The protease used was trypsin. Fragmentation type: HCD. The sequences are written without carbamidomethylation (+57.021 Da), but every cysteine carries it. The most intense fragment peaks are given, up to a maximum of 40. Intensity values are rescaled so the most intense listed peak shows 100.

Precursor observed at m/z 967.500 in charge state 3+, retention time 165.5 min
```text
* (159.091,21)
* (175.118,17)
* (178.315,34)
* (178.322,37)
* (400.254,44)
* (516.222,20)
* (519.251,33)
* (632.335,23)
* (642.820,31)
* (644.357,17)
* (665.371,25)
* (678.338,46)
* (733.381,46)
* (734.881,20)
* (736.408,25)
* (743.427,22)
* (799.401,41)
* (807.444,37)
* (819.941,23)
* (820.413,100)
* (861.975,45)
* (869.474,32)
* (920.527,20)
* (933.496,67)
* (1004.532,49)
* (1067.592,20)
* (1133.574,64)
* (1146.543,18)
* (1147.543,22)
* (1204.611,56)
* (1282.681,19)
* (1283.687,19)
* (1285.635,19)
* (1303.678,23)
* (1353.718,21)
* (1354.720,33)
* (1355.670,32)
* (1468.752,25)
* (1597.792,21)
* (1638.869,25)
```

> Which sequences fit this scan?
AMAAIQANREDLALEVAEAISTLTNER
Reliability: high, 99%
Alternative assignments: nothing close

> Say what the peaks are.
ion	m/z
y1	175.118
y4	519.251
y5	632.335
b12²⁺	642.820
b13²⁺	678.338
y6	733.381
b14²⁺	734.881
b15²⁺	799.401
y7	820.413
y8	933.496
y9	1004.532
y10	1133.574
y11	1204.611
y12	1303.678
b13	1355.670
b14	1468.752
b15	1597.792

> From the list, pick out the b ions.
b12, b13, b14 and b15.